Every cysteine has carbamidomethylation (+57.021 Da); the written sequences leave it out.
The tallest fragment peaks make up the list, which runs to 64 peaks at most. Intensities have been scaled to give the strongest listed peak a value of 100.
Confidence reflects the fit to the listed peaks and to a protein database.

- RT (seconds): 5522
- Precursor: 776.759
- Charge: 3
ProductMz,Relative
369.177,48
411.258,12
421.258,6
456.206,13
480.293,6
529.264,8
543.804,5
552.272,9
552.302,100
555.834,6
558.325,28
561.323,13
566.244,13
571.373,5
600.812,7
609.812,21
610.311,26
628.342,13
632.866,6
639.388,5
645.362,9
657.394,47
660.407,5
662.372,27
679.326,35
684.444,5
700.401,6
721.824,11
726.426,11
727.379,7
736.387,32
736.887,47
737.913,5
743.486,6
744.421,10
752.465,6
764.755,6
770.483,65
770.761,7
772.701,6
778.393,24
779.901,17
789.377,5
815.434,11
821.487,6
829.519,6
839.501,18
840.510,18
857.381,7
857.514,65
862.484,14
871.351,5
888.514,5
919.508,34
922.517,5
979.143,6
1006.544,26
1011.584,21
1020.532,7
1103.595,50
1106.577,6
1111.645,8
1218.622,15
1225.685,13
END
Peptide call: SPIIFVLSPGVDPSGSLTTLAEK (very strong, 99%)
Modifications: none | Formula: C106H174N24O34 | Matched intensity: 72% | Cleavages seen: 13 of 22 | Neutral mass: 2327.255 Da
Peak annotations: internal PGVD (369.177) | b(4) (411.258) | y(11)++ (552.302) | b(5) (558.325) | y(5) (561.323) | y(12)-H2O++ (600.812) | y(12)++ (609.812) | y(12)++ isotope (610.311) | b(6)-H2O (639.388) | b(6) (657.394) | y(6) (662.372) | y(15)-H2O++ (727.379) | y(15)++ (736.387) | y(15)++ isotope (736.887) | b(7)-H2O (752.465) | b(7) (770.483) | precursor-H2O+++ (770.761) | y(16)++ (779.901) | a(8) (829.519) | b(8)-H2O (839.501) | b(8)-H2O isotope (840.510) | b(8) (857.514) | y(8) (862.484) | y(9) (919.508) | y(10) (1006.544) | b(10) (1011.584) | y(11) (1103.595) | y(12) (1218.622) | b(12) (1225.685)

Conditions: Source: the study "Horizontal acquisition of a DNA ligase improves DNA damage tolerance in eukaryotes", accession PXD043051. Organism(s): Adineta vaga. Sample conditions: material: whole animal soluble protein extract. Digestion: trypsin. Measurements were performed with timsTOF Pro as the instrument.